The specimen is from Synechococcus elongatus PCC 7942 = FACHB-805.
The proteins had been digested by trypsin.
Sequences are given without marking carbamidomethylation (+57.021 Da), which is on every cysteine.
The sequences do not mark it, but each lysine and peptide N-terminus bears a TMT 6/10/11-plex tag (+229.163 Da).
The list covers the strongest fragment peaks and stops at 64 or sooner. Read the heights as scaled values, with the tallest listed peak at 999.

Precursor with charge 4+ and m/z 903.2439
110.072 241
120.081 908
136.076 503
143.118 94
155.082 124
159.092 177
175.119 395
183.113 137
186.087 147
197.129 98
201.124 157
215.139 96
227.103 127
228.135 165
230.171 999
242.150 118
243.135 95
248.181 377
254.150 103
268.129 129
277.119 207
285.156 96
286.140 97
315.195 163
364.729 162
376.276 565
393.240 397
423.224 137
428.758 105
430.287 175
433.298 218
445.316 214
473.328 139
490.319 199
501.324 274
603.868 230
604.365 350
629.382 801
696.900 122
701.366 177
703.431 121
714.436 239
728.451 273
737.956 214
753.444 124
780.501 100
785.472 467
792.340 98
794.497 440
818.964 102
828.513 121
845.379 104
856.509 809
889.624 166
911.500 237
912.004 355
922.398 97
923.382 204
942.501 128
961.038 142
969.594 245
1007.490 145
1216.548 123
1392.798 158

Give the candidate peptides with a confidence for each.
SIAQVGAISAGNDFEVGQMIADAMDKVGK
Estimated probability: 90%

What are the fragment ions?
376.28: y1; 433.30: y2; 889.62: y4; 445.32: y4++; 603.87: y7++; 1392.80: y9; 696.90: y9++; 753.44: y10++; 818.96: y11++; 911.50: y13++; 961.04: y14++; 430.29: b2; 501.32: b3; 629.38: b4; 728.45: b5; 785.47: b6; 856.51: b7; 969.59: b8; 473.33: a3; 828.51: a7; 183.11: int. IS-H2O; 186.09: int. GQ; 201.12: int. IS; 228.14: int. QV; 242.15: int. GAI; 268.13: int. EVG-H2O; 277.12: int. FE; 285.16: int. QVG; 286.14: int. EVG; 120.08: Imm-F; 230.17: intact tag; 912.00: y13++ iso1

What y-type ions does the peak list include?
y1, y2, y4, y7, y9, y10, y11, y13 and y14.

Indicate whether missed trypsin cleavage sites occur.
The enzyme failed to cut after K26, giving a count of 1.

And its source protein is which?
Chaperonin GroEL (groEL, P22879), residues 142 to 170 (not unique: other genes encoding it, 1).